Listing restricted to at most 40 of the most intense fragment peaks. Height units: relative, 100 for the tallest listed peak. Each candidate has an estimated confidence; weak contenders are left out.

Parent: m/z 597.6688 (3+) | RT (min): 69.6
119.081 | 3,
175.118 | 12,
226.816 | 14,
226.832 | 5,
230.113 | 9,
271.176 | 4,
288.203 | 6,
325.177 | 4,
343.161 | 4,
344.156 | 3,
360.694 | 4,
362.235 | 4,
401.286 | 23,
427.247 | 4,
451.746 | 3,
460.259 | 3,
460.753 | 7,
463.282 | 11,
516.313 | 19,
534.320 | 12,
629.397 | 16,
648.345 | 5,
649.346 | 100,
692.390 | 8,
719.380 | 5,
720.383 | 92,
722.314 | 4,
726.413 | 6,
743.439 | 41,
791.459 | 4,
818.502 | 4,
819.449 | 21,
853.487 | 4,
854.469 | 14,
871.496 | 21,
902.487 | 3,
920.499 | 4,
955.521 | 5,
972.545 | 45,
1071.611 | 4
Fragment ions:
175.118,y1
230.113,int(TQ)
271.176,y2-17
288.203,y2
343.161,int(NLD)
344.156,int(TQN)
362.235,b1
401.286,y3
427.247,y7-18^2
463.282,b2
516.313,y4
534.320,b3
629.397,y5
649.346,b4
692.390,a5
720.383,b5
726.413,y6-17
743.439,y6
791.459,a6
819.449,b6
853.487,y7-18
854.469,y7-17
871.496,y7
902.487,b7-18
920.499,b7
955.521,y8-17
972.545,y8
1071.611,y9
Best candidate: [TMTpro]-GTADAVTQNLDIIR
Estimated probability: 99%
Elemental formula: C70[13C]7H132N20[15N]2O26
Monoisotopic mass: 1789.9859 Da
Error: -0.7 ppm
Precursor neutral mass: 1789.985 Da

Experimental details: Protein digestion was performed with trypsin. The mass spectrometer used for acquisition was Orbitrap Fusion Lumos.